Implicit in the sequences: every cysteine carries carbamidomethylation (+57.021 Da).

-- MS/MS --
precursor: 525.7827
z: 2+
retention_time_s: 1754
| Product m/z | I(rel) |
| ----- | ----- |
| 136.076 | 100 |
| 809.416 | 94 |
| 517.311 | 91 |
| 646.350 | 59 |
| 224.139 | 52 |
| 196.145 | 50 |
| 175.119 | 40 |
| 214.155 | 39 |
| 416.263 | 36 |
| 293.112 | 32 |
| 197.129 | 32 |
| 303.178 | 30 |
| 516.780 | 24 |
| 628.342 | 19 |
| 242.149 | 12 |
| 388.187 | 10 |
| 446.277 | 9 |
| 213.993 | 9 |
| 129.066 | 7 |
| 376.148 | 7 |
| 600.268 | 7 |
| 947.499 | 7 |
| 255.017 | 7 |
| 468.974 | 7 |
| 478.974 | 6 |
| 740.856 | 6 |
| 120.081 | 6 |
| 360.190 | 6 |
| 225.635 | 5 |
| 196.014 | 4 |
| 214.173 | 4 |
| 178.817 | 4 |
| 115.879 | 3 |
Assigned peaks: 175.119 [y1]; 303.178 [y2]; 416.263 [y3]; 517.311 [y4]; 646.350 [y5]; 809.416 [y6]; 242.149 [b2]; 628.342 [y5-H2O]; 224.139 [b2-H2O]; 388.187 [b3-NH3]; 214.155 [a2]; 516.780 [parent-H2O++]; 293.112 [YE internal]; 136.076 [Y immonium]
Top candidate: QLYETIQR (almost certain)
Calculated mass: 1049.5506 Da | Precursor mass error: +0.3 ppm | Intensity explained: 77% | Bonds covered: 6 of 7 | Source protein: Dynactin subunit 2 (DCTN2, Q13561) | Position in protein: 311-318 | Species: Homo sapiens | Observed mass: 1049.551 Da | Residues the ladder does not order: Q1-L2

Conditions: organism=Homo sapiens. MS2 fragmentation method: HCD.